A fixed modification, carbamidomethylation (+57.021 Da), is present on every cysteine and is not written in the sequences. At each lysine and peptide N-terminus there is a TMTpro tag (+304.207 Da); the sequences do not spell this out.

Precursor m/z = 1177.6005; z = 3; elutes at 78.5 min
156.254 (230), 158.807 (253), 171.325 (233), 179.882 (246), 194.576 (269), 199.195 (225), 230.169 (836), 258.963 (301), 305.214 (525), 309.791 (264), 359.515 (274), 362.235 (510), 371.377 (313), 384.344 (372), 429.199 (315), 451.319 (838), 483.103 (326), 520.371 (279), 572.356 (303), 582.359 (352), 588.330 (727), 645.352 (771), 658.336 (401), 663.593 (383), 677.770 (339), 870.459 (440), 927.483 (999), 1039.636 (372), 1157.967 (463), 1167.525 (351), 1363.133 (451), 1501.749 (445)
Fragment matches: 927.483 (b7), 451.319 (y1), 645.352 (b4), 588.330 (b3), 305.214 (cleaved tag), 362.235 (b1), 870.459 (b6), 658.336 (b11 2+), 582.359 (y2)
Peptide: GPEGPQGPPGHQGPPGPDECEILDIIMK
Confidence: probable
Calculated mass: 3529.7831 Da | Mass error: -1.0 ppm | Share of listed intensity explained: 41% | Backbone bonds with an ion: 8 of 27 | Protein: Collagen alpha-1(VI) chain (COL6A1, P12109) | Neutral mass: 3529.780 Da

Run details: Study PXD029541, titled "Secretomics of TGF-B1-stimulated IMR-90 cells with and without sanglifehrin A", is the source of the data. The biological material was derived from Homo sapiens. Conditions of this sample: strain: IMR-90; material: lung fibroblast culture supernatant (secretome); method: TMT multiplexed, Orbitrap Fusion Lumos; extract: tryptic peptides. Proteins were subjected to digestion with trypsin.